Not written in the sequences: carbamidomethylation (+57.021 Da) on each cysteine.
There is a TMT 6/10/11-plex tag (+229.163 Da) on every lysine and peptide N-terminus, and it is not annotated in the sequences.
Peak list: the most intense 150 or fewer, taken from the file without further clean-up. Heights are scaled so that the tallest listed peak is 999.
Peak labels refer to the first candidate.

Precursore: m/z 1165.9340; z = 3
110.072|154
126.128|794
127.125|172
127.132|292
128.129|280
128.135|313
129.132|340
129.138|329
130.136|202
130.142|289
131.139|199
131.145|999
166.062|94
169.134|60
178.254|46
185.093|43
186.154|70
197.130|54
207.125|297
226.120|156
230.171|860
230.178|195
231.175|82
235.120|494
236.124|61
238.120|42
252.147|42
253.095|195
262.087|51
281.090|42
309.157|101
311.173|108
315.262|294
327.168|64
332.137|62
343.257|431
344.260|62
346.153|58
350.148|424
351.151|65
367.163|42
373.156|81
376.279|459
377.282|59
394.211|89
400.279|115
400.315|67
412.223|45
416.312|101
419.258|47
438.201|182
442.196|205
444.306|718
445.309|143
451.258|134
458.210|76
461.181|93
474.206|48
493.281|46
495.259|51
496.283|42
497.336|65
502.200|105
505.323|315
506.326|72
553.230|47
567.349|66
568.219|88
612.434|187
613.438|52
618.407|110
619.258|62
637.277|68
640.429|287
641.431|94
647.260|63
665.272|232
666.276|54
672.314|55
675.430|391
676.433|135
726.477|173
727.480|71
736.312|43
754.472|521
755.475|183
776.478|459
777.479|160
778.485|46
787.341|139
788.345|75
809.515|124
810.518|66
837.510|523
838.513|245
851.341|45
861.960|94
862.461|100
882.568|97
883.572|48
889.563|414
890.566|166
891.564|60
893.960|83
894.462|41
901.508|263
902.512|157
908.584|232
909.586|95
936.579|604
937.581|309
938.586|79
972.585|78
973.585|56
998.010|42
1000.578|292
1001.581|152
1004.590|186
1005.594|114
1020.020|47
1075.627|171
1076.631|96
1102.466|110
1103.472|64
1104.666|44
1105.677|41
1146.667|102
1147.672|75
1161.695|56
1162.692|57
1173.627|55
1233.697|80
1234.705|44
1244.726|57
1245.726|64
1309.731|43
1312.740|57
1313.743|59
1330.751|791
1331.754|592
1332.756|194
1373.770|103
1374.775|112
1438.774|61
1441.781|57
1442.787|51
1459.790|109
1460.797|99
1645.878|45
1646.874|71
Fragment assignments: 376.28 y1+ | 505.32 y2+ | 618.41 y3+ | 675.43 y4+ | 776.48 y5+ | 889.56 y6+ | 1004.59 y7+ | 1075.63 y8+ | 1146.67 y9+ | 1233.70 y10+ | 1330.75 y11+ | 1459.79 y12+ | 1645.88 y13+ | 998.01 y16++ | 343.26 b1+ | 444.31 b2+ | 640.43 b4+ | 754.47 b5+ | 901.51 b6+ | 1000.58 b7+ | 1312.74 y11-H2O+ | 1441.78 y12-H2O+ | 837.51 b6-CH4SO+ | 936.58 b7-CH4SO+ | 1104.67 b9-CH4SO+ | 1161.70 b10-CH4SO+ | 315.26 a1+ | 416.31 a2+ | 612.43 a4+ | 726.48 a5+ | 972.59 a7+ | 169.13 internal PV-CO | 185.09 internal PS | 197.13 internal PV | 207.13 internal PH-CO | 226.12 internal PAG | 235.12 internal PH | 253.10 internal HD | 262.09 internal NM(+15.99) | 311.17 internal PVN | 327.17 internal PSAA | 350.15 internal PHD | 373.16 internal PAGM(+15.99) | 412.22 internal TPVN | 442.20 internal PSAAD | 458.21 internal PVNM(+15.99) | 502.20 internal PAGM(+15.99)E | 568.22 internal HDWE | 665.27 internal PHDWE | 110.07 imm H | 230.17 cleaved tag | 126.13 tag reporter | 127.13 tag reporter | 127.13 tag reporter | 128.13 tag reporter | 128.14 tag reporter | 129.13 tag reporter | 129.14 tag reporter | 130.14 tag reporter | 130.14 tag reporter | 131.14 tag reporter | 131.15 tag reporter | 231.18 cleaved tag isotope | 236.12 internal PH isotope | 344.26 b1+ isotope | 351.15 internal PHD isotope | 377.28 y1+ isotope | 445.31 b2+ isotope | 506.33 y2+ isotope | 613.44 a4+ isotope | 641.43 b4+ isotope | 666.28 internal PHDWE isotope | 676.43 y4+ isotope | 727.48 a5+ isotope | 755.48 b5+ isotope | 777.48 y5+ isotope | 778.49 y5+ 2nd isotope | 838.51 b6-CH4SO+ isotope | 890.57 y6+ isotope | 891.56 y6+ 2nd isotope | 902.51 b6+ isotope | 937.58 b7-CH4SO+ isotope | 938.59 b7-CH4SO+ 2nd isotope | 973.59 a7+ isotope | 1001.58 b7+ isotope | 1005.59 y7+ isotope | 1076.63 y8+ isotope | 1105.68 b9-CH4SO+ isotope | 1147.67 y9+ isotope | 1162.69 b10-CH4SO+ isotope | 1234.71 y10+ isotope | 1313.74 y11-H2O+ isotope | 1331.75 y11+ isotope | 1332.76 y11+ 2nd isotope | 1442.79 y12-H2O+ isotope | 1460.80 y12+ isotope | 1646.87 y13+ isotope
Sequence: ITPVNM(+15.99)VPAGM(+15.99)EPHDWEPSAADITGLEK [0.99]
Modifications: oxidation on M6 and oxidation on M11
Calculated monoisotopic mass: 3494.7467 Da
Precursor mass error: +9.6 ppm
Share of listed intensity explained: 83%
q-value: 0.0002
Precursor neutral mass: 3494.780 Da
Order not shown by the fragments: P3-V4, P8-E12, P13-D15

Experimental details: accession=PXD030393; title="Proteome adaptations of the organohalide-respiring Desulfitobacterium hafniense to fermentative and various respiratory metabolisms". The specimen is from Desulfitobacterium hafniense DCB-2. Sample conditions: strain: DCB-2; material: cells; extract: OFF-Gel peptide fraction; fraction: 01. Proteolysis: trypsin. Run on Orbitrap Fusion Lumos, fragmented with HCD.